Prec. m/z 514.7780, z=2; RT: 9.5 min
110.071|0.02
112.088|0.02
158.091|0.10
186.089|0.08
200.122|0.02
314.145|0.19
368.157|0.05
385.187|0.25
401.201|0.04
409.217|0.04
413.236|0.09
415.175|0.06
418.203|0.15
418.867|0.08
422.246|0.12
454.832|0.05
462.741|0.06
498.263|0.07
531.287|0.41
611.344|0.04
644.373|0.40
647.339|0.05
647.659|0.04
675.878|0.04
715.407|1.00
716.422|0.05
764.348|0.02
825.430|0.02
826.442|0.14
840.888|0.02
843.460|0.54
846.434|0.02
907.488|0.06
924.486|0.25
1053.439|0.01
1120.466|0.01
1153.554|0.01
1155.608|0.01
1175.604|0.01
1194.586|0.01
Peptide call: NAQAIINER
P(correct): 99%
Molecular formula: C42H73N15O15
Matched intensity: 78%
Cleavages seen: 5 of 8
From protein: Nebulin (NEB, A0A8C4F3W3)
Protein positions: 3570-3578
Observed mass: 1027.541 Da
Peak assignments:
- 715.407: y6
- 843.460: y7
- 531.287: y4
- 644.373: y5
- 385.187: b4
- 314.145: b3
- 418.203: y3
- 826.442: y7-NH3
- 422.246: y7^2+
- 158.091: a2
- 413.236: y7-H2O^2+
- 186.089: b2
- 498.263: b5
- 368.157: b4-NH3
- 611.344: b6
- 112.088: Imm-R-NH3

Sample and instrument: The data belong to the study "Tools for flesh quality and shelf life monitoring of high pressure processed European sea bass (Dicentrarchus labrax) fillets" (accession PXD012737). Species of origin: Dicentrarchus labrax. Conditions of this sample: run type: pooled QC. For digestion, trypsin was used. Analysis was carried out on TripleTOF 5600.